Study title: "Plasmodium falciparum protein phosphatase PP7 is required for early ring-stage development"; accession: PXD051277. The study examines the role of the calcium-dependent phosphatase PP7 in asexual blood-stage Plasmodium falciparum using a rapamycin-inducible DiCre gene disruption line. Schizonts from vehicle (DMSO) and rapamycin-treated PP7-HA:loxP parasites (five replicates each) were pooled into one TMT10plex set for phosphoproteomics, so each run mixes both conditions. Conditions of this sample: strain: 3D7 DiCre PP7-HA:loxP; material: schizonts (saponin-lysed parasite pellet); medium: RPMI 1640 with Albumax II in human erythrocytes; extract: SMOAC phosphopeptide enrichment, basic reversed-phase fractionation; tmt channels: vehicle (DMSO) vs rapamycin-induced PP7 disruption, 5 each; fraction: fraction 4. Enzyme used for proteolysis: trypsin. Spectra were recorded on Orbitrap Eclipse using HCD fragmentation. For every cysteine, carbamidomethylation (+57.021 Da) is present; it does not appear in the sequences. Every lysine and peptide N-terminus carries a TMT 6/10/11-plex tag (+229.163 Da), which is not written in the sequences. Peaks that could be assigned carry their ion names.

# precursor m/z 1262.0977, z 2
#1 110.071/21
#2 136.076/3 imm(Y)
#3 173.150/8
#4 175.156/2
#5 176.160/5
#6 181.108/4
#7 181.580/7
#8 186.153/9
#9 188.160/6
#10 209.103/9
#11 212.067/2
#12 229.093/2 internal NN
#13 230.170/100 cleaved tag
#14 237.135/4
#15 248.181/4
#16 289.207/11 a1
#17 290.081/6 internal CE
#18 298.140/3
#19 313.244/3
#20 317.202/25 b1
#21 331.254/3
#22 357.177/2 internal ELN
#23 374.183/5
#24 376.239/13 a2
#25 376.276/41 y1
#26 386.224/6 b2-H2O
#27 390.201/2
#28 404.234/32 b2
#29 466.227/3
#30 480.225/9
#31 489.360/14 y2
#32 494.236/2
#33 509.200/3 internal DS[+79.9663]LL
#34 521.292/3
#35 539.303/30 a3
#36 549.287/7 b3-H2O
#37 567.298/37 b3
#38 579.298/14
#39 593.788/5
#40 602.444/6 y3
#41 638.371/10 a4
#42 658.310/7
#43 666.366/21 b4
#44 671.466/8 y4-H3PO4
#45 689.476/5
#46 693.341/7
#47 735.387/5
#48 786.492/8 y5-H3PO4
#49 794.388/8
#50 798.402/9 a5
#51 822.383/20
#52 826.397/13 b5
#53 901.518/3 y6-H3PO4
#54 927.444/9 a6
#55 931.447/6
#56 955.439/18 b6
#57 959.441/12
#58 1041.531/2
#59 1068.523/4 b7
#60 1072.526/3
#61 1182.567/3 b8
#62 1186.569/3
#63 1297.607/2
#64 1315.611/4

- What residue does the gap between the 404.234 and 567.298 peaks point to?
  Gap of 163.064 observed, consistent with residue mass 163.063 for tyrosine (Y).

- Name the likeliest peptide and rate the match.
  #1 SSYVCELNNNNDDS[+79.9663]LLK, secure, 99%

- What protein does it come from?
  Allantoicase domain-containing protein (PF3D7_0729100, C0H4Q1), residues 1092 to 1108.

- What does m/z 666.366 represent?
  The m/z 666.366 peak is b4, meaning the first 4 residues (SSYV), charge 1+.

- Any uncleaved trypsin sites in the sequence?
  Count: 0.

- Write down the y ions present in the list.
  y1, y2 and y3.